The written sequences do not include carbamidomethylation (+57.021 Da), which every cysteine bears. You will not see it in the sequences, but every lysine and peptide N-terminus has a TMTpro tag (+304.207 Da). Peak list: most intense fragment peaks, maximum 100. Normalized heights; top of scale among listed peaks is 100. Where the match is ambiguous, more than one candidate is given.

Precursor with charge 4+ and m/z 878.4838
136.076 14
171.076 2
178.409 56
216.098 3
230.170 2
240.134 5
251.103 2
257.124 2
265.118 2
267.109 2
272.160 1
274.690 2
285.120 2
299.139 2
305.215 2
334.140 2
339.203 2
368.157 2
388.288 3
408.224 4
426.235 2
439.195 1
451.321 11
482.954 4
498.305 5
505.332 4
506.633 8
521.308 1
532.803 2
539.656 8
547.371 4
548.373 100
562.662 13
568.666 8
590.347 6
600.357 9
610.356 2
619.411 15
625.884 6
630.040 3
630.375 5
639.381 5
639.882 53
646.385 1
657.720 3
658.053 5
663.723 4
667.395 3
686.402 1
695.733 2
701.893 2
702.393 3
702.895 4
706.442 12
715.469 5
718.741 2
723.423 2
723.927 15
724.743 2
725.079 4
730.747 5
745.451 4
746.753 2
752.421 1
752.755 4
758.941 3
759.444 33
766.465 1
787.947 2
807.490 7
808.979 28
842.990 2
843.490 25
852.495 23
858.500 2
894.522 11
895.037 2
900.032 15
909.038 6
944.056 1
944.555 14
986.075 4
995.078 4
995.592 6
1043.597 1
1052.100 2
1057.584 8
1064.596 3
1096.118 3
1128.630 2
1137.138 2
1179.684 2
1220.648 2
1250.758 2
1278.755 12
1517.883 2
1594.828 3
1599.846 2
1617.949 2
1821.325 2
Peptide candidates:
1) KEEPSVPAAVSLATNSTYYSTSAPK [99%]
Precursor error: -0.4 ppm; Matched intensity: 64%; Cleavages seen: 19 of 24; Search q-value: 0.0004; From protein: Protein Shroom2 (SHROOM2, Q13796); Neutral mass: 3509.906 Da
Fragment ions: {"immonium Y": 136.076, "internal TN": 216.098, "internal PAA": 240.134, "internal YS": 251.103, "internal TY": 265.118, "internal SLA": 272.160, "y2^2": 274.690, "intact tag": 305.215, "internal VPAA": 339.203, "internal PAAVS": 426.235, "y1": 451.321, "b3^2": 498.305, "y2": 548.373, "b5^2": 590.347, "y3": 619.411, "b6^2": 639.882, "y4": 706.442, "b8^2": 723.927, "b9^2": 759.444, "y5": 807.490, "b10^2": 808.979, "b11-H2O^2": 843.490, "b11^2": 852.495, "y6": 894.522, "b12-H2O^2": 900.032, "b12^2": 909.038, "b13^2": 944.555, "b14-H2O^2": 986.075, "b14^2": 995.078, "b15-NH3^2": 1043.597, "b15^2": 1052.100, "y7": 1057.584, "b17-H2O^2": 1137.138, "b5": 1179.684, "y8": 1220.648, "a6": 1250.758, "b6": 1278.755, "b9": 1517.883}

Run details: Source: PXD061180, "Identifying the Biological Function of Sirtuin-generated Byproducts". Sample organism: Homo sapiens. The digestion used trypsin. For these measurements the instrument was Orbitrap Fusion Lumos and fragmentation was done by HCD.